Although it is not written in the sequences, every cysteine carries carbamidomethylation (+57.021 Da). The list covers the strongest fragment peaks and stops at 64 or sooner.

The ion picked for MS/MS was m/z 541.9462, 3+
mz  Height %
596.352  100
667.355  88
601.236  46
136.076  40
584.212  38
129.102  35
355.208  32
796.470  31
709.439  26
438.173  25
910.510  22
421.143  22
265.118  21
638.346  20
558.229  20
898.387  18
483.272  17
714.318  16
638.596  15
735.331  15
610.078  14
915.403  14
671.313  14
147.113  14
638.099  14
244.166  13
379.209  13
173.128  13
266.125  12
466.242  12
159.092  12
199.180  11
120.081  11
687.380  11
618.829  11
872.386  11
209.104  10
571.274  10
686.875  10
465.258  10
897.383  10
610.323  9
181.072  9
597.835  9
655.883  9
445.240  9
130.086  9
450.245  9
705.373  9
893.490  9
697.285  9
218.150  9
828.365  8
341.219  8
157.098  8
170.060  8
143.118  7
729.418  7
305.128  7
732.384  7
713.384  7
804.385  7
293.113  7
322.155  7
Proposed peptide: [Carbamyl]-HQEYLNSILQHAK - confident, 99%
Chemical formula: C71H110N22O22
Precursor error: +0.2 ppm
Matched intensity: 59%
Backbone bonds with an ion: 11 of 12
Residues the ladder does not order: Q2-E3
Peak annotations:
- y1+, 147.113
- y2+, 218.150
- y3+, 355.208
- y4+, 483.272
- y5+, 596.352
- y6+, 709.439
- y7+, 796.470
- y8+, 910.510
- b1+, 181.072
- b3+, 438.173
- b4+, 601.236
- b5+, 714.318
- b6+, 828.365
- b7+, 915.403
- y1-H2O+, 129.102
- y1-NH3+, 130.086
- y4-H2O+, 465.258
- y4-NH3+, 466.242
- y8-NH3+, 893.490
- y12-H2O++, 713.384
- b3-NH3+, 421.143
- b4-NH3+, 584.212
- b5-NH3+, 697.285
- b7-H2O+, 897.383
- internal HA, 209.104
- internal EY-CO, 265.118
- internal QH, 266.125
- internal EY, 293.113
- internal LQH, 379.209
- internal LQHA, 450.245
- Y immonium, 136.076

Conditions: This one is from Homo sapiens. Conditions of this sample: strain: U2OS; treatment: untreated; time: 0 h; extract: His10-SUMO-2 conjugate purification (denaturing). For digestion, trypsin was used. Fragmentation | HCD.